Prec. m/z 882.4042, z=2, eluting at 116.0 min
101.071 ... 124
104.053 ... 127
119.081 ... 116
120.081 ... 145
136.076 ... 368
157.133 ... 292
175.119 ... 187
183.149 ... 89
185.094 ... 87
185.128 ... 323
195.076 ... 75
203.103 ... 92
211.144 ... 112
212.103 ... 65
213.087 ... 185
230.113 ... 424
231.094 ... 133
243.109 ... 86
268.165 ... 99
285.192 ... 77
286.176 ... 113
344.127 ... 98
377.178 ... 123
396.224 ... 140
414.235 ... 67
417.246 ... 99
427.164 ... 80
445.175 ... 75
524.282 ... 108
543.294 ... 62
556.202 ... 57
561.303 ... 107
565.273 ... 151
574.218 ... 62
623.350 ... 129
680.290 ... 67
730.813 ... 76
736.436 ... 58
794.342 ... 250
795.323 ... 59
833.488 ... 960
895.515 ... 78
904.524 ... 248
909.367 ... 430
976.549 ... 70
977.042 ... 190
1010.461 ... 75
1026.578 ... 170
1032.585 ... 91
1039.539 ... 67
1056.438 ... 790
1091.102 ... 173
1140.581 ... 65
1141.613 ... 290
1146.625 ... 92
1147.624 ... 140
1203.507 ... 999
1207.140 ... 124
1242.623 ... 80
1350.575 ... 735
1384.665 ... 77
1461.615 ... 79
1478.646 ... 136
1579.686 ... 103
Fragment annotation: Q immonium at 101.071; F immonium at 120.081; a2 at 157.133; y1 at 175.119; b2 at 185.128; int TQ-H2O at 212.103; int TQ at 230.113; b3-H2O at 268.165; b3 at 286.176; b4-H2O at 396.224; b4 at 414.235; b5-H2O at 543.294; b5 at 561.303; y4 at 565.273; y11-H2O^2 at 730.813; y6 at 794.342; y7 at 909.367; y8 at 1056.438; y9 at 1203.507; y10 at 1350.575; y11-NH3 at 1461.615; y11 at 1478.646; y12 at 1579.686
First choice: ALTQFFFDNDNFER
Chance of being right: 99%
Competing matches: nothing close
Modifications: none | Molecular formula: C81H110N20O25 | Share of listed intensity explained: 51% | Bonds covered: 9 of 13 | Stretches of unproven order: A1-L2, N9-D10, N11-E13
Probably mixed in: ETMTEVYRPLYLNQAPLVFTTR/3 at m/z 881.46, with y4 at 524.282; y5 at 623.350; y6 at 736.436; y7 at 833.488; y8 at 904.524; b8 at 1010.461; y9 at 1032.585; y10 at 1146.625

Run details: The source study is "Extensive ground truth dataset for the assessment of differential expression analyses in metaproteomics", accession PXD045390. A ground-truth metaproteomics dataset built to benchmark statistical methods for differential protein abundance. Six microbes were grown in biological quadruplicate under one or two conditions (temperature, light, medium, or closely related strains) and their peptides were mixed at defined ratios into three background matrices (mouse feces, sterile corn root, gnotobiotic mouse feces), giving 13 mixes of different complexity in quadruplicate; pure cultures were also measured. The proteins had been digested by trypsin. Fragmentation was carried out by HCD, with Orbitrap Exploris 480 as the instrument.